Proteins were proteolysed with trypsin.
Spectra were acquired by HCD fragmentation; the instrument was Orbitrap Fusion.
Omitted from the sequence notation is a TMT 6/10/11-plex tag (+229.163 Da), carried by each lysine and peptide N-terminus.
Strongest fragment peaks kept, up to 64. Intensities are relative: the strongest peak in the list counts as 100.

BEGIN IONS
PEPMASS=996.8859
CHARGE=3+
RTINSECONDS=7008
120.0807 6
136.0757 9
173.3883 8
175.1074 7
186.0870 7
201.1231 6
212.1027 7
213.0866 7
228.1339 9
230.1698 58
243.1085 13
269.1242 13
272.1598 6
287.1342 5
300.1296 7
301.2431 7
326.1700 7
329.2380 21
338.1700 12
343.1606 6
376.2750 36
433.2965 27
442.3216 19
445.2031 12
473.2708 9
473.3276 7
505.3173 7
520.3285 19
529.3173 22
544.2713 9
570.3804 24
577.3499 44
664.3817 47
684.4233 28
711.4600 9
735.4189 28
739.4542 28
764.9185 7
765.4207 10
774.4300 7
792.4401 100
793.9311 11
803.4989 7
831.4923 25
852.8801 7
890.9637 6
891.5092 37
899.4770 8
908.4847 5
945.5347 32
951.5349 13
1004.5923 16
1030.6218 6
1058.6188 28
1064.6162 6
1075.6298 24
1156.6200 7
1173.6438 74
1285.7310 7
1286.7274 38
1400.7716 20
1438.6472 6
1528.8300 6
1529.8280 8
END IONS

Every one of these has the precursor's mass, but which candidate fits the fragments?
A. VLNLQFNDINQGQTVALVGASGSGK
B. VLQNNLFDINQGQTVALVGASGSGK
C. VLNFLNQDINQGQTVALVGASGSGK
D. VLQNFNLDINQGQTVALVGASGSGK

VLQNFNLDINQGQTVALVGASGSGK (D).

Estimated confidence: 0.99
Fragment assignments:
* 376.2750 = y1 +K
* 433.2965 = y2 +G
* 520.3285 = y3 +S
* 577.3499 = y4 +G
* 664.3817 = y5 +S
* 735.4189 = y6 +A
* 792.4401 = y7 +G
* 891.5092 = y8 +V
* 1004.5923 = y9 +L
* 1075.6298 = y10 +A
* 329.2380 = b1 +V
* 442.3216 = b2 +L
* 570.3804 = b3 +Q
* 684.4233 = b4 +N
* 831.4923 = b5 +F
* 945.5347 = b6 +N
* 1058.6188 = b7 +L
* 1173.6438 = b8 +D
* 1286.7274 = b9 +I
* 1400.7716 = b10 +N
* 1528.8300 = b11 +Q
* 774.4300 = y7-H2O
* 529.3173 = y10-H2O++
* 1156.6200 = b8-NH3
* 301.2431 = a1
* 803.4989 = a5
* 1030.6218 = a7
* 186.0870 = internal QG
* 201.1231 = internal TV
* 228.1339 = internal NL
* 243.1085 = internal QN
* 269.1242 = internal GQT-H2O
* 272.1598 = internal TVA
* 287.1342 = internal GQT
* 300.1296 = internal NQG
* 343.1606 = internal NLD
* 120.0807 = Imm-F
* 230.1698 = tag ion
* 1529.8280 = b11 M+1